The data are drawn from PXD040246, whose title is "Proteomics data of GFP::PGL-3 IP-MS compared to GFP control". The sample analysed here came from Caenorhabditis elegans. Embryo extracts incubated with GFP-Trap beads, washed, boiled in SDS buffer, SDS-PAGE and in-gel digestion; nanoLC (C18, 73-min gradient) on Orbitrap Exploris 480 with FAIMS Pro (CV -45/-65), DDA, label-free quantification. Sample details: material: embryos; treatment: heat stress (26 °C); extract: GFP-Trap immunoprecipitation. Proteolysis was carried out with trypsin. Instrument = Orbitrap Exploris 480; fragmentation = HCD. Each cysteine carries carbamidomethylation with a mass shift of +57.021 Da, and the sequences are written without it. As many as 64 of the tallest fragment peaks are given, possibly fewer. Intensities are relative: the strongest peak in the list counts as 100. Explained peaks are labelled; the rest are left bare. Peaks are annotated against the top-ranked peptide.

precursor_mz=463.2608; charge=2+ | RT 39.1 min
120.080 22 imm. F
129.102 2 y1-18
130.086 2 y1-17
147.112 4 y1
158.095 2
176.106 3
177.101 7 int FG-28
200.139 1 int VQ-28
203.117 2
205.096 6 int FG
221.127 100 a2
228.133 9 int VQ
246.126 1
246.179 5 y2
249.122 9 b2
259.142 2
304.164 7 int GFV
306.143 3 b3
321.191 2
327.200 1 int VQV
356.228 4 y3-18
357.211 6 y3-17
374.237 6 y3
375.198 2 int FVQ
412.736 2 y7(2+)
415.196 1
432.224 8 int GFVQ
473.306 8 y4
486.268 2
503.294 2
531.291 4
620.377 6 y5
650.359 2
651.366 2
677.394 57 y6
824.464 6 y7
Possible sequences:
1. TFGFVQVK - 99%
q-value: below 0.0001
Protein's organism: Caenorhabditis elegans
Measured neutral mass: 924.507 Da
Residues the ladder does not order: none